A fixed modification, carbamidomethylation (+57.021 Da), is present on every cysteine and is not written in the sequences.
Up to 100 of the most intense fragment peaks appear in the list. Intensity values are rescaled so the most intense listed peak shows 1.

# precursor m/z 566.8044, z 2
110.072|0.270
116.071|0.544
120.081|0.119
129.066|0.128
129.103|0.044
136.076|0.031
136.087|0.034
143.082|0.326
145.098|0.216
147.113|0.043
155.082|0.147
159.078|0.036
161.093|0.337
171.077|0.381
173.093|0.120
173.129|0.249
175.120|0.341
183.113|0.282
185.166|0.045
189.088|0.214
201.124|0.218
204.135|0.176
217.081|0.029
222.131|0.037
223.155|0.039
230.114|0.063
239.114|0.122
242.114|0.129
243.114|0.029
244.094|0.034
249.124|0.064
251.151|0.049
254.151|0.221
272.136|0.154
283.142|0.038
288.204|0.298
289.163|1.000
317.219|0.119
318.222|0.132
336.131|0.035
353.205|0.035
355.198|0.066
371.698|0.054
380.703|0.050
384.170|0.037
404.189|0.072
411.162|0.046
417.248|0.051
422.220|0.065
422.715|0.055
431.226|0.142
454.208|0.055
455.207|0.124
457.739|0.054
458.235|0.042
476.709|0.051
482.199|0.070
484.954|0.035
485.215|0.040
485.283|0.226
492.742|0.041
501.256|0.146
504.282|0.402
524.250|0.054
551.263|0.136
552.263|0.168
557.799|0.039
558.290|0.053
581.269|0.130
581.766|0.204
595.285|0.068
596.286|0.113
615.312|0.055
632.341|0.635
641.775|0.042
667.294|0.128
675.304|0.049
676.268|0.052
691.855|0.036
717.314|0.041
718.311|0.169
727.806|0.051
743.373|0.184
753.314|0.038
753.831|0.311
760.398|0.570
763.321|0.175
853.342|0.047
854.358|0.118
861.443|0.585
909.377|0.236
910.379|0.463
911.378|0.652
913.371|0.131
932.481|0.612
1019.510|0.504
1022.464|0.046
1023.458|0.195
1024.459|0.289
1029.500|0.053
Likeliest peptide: LSATQQSELR (0.99)
Calculated monoisotopic mass: 1131.5884 Da; Precursor mass error: +5.2 ppm; Bonds covered: 9 of 9; Order taken from the database: none
Annotated peaks: {"173.129": "a_2", "175.120": "y_1", "183.113": "b_2-H2O", "201.124": "b_2", "254.151": "b_3-H2O", "288.204": "y_2", "355.198": "b_4-H2O", "371.698": "y_6-H2O^2", "380.703": "y_6^2", "417.248": "y_3", "422.220": "y_7-H2O^2", "422.715": "y_7-NH3^2", "431.226": "y_7^2", "457.739": "y_8-H2O^2", "458.235": "y_8-NH3^2", "501.256": "y_9-H2O^2", "504.282": "y_4", "557.799": "prec-H2O^2", "558.290": "prec-NH3^2", "615.312": "y_5-NH3", "632.341": "y_5", "743.373": "y_6-NH3", "760.398": "y_6", "861.443": "y_7", "932.481": "y_8", "1019.510": "y_9"}

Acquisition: The sample originates from Homo sapiens. Digest: trypsin. Fragmentation mode: HCD.